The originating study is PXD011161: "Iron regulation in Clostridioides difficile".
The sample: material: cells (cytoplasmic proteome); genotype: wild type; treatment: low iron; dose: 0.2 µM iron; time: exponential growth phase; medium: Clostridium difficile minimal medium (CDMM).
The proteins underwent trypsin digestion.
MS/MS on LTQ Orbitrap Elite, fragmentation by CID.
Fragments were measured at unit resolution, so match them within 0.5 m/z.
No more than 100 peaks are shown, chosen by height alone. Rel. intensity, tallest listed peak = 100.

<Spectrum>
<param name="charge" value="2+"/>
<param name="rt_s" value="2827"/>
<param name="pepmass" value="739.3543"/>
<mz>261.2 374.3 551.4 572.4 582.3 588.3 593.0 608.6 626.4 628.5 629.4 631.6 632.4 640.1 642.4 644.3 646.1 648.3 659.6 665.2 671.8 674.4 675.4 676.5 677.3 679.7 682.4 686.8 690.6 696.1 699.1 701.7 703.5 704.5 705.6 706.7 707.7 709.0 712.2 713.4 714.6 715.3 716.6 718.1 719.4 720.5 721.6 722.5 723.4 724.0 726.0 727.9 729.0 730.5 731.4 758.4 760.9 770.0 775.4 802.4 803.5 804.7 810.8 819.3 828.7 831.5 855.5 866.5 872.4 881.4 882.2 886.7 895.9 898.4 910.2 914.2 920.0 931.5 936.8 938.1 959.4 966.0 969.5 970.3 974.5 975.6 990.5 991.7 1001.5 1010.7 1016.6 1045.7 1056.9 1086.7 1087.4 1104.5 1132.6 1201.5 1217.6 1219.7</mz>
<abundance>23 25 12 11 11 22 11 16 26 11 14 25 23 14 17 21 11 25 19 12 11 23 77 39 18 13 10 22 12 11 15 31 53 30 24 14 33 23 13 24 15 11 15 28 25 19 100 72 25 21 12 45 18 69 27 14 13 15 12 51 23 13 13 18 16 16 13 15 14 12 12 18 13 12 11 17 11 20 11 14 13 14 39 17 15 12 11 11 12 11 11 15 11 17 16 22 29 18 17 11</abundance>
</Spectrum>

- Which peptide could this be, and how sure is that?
  TDESNEVDTIINK (near certain)

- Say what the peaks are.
  y(2) = 261.2, y(3) = 374.3, y(5) = 588.3, y(6) = 703.5, y(6) M+1 = 704.5, precursor-H2O^2+ = 730.5, b(7) = 775.4, y(7) = 802.4, y(7) M+1 = 803.5, y(8) = 931.5, y(9) = 1045.7, b(10) = 1104.5, y(10) = 1132.6, b(11) = 1217.6

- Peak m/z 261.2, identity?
  m/z 261.2 is y(2): the last 2 residues (NK), charge 1+.